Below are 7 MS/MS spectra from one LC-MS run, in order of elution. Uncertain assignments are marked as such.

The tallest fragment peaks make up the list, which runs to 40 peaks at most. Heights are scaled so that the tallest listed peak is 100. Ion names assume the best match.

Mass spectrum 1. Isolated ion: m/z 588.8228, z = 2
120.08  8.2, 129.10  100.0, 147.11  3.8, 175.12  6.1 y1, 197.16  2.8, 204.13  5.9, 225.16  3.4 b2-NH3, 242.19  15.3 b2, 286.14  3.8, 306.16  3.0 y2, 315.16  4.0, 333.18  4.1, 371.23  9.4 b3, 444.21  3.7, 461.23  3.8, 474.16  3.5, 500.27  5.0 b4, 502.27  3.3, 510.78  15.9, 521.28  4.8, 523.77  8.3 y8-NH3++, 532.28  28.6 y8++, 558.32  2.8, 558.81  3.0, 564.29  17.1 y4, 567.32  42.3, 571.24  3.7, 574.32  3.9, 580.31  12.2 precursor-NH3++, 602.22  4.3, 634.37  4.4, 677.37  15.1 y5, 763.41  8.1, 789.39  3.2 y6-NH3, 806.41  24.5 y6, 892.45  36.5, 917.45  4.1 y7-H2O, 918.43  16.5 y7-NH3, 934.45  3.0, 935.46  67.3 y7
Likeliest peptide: LKEEISK[Carbamyl]MR
Assignment confidence: fairly confident
Competing matches: none
PTMs: carbamylation on K7
Precursor mass error: -1.9 ppm
Observed mass: 1175.631 Da

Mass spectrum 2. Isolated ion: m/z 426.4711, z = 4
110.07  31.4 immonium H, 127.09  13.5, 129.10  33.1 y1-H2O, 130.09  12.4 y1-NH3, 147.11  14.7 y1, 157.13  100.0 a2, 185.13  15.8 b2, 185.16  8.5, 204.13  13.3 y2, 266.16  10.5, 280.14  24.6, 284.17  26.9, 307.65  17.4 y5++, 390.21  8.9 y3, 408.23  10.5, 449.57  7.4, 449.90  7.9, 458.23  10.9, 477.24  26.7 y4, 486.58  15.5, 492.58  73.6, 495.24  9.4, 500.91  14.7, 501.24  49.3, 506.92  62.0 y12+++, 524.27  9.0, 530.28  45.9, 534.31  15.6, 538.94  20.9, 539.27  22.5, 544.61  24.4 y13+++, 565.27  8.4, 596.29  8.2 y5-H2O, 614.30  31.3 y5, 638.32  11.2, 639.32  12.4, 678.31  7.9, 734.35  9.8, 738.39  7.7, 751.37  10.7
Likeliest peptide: ALERPYTSK[Carbamyl]HSWGK
Assignment confidence: leaning
Competing matches: [Carbamyl]-ALERPYTSKHSWGK, doubtful
The fragments leave the site open.
Observed mass: 1701.855 Da

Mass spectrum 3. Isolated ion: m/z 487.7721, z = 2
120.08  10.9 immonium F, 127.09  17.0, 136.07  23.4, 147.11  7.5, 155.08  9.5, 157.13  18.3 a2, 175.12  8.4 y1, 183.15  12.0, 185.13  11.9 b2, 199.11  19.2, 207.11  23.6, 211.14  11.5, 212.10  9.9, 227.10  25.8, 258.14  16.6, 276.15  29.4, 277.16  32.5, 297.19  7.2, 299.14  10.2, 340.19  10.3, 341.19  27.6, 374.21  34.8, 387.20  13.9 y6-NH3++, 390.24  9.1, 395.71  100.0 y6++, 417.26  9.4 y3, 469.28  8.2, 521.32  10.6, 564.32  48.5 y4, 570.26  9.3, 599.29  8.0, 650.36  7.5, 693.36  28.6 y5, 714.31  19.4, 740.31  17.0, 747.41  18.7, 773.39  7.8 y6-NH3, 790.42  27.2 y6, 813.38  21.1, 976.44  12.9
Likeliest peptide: LAPEFAK[Carbamyl]R
Assignment confidence: fairly confident
Competing matches: none
PTMs: carbamylation on K7
Precursor mass error: -5.0 ppm
Observed mass: 973.530 Da

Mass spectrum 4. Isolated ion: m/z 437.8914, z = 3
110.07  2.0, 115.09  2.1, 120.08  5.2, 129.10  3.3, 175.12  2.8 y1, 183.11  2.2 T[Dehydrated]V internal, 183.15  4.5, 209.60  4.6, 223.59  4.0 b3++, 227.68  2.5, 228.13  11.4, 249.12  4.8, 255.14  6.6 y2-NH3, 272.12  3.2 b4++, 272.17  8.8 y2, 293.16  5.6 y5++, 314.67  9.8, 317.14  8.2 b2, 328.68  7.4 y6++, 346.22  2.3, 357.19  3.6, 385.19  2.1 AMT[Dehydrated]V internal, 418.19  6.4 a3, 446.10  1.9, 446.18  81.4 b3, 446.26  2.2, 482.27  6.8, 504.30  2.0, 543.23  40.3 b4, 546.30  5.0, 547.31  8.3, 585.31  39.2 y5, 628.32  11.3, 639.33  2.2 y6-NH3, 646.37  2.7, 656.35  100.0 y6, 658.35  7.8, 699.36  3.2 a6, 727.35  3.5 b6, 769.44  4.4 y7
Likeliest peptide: RC[Carbamidomethyl]EPIAMT[Dehydrated]VPR
Assignment confidence: fairly confident
Competing matches: none
PTMs: carbamidomethylation on C2 and dehydration on T8
Precursor mass error: -4.9 ppm
Observed mass: 1310.652 Da

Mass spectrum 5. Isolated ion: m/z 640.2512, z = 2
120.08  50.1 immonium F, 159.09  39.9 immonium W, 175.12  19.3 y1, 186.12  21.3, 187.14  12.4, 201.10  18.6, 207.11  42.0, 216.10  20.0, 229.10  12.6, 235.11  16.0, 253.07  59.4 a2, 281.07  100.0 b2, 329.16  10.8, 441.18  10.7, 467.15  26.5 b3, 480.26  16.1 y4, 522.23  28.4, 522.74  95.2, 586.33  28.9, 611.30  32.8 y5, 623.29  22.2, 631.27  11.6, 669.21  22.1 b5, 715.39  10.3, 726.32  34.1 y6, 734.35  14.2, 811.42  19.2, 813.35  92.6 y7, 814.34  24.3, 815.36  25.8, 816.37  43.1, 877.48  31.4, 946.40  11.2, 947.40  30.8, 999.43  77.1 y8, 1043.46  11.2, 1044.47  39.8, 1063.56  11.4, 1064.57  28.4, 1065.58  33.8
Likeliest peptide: C[Pyro-carbamidomethyl]HWSDMFTGR
Assignment confidence: leaning
Competing matches: none
Observed mass: 1278.488 Da

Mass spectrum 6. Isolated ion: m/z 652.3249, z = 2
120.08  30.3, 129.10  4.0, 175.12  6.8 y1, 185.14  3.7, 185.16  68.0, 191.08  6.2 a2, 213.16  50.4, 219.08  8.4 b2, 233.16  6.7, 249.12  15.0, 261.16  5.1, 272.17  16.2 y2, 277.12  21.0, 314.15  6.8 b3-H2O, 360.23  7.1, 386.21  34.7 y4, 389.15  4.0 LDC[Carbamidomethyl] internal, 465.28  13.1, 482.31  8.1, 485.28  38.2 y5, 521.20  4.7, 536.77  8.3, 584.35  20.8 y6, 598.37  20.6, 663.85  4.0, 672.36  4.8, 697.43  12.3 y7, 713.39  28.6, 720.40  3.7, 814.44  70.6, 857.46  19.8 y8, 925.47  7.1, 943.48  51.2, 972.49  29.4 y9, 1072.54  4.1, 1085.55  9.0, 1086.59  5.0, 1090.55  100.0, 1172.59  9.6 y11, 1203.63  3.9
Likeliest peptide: MSLDC[Carbamidomethyl]LVVGGPR
Assignment confidence: confident
Competing matches: none
PTMs: carbamidomethylation on C5
Precursor mass error: -5.5 ppm
Observed mass: 1302.635 Da
Peptide ends: one end was not made by the enzyme

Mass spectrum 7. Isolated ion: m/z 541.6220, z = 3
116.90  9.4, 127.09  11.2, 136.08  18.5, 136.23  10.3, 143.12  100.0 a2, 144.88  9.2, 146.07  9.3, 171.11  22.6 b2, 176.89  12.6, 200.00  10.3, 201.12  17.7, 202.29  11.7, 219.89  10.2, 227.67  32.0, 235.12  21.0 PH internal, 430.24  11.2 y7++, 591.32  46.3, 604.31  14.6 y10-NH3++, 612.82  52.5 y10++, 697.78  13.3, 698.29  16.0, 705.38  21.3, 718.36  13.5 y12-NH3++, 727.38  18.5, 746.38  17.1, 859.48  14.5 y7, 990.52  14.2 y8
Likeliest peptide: AVDIPHMDIEALK[Carbamyl]K
Assignment confidence: doubtful
Competing matches: AVDIPHMDIEALKK[Carbamyl], doubtful
The fragments leave the site open.
Observed mass: 1621.844 Da

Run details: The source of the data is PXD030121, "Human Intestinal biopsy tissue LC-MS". The sample under study is from Homo sapiens. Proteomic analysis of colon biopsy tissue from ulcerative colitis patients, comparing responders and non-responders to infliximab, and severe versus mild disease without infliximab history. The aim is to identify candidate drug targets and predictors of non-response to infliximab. Conditions of this sample: material: colon biopsy tissue; clinical group: severe ulcerative colitis; treatment: none (no infliximab history). Digestion protease: trypsin. Instrument and fragmentation method: Orbitrap Exploris 480, HCD.